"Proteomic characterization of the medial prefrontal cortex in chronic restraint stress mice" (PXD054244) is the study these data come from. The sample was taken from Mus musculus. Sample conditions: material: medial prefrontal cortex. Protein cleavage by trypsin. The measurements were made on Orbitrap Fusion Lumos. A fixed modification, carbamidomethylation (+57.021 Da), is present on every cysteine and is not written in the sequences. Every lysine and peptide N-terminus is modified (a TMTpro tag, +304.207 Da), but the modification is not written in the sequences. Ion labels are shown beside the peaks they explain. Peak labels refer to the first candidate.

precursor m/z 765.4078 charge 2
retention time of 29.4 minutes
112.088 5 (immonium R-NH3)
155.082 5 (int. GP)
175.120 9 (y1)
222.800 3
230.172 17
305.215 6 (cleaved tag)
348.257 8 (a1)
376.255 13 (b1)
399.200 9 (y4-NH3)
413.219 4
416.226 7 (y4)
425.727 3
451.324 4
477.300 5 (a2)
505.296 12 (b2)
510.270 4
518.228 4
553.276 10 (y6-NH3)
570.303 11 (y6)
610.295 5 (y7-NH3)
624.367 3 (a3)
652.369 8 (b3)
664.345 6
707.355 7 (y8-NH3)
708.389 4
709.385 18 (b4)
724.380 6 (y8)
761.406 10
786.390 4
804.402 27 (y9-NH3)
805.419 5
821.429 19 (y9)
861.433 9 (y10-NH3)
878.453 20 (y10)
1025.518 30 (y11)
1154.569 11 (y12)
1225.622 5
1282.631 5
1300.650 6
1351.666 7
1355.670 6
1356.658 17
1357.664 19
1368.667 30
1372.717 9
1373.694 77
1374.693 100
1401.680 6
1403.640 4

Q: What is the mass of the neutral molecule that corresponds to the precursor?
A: The calculation (m/z − 1.00728) × 2 returns 1528.801 Da.

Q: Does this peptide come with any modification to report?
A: The answer is no.

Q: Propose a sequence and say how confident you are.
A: AEFGPPGPGPGSR
Probability correct: 99%

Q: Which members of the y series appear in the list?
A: y1, y4, y6, y8, y9, y10, y11 and y12.

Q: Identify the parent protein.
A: Aminopeptidase B (Rnpep, Q8VCT3), residues 45 to 57.

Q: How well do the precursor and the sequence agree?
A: Calculated m/z: 765.4052; error: +3.4 ppm.

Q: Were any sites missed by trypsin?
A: None were missed.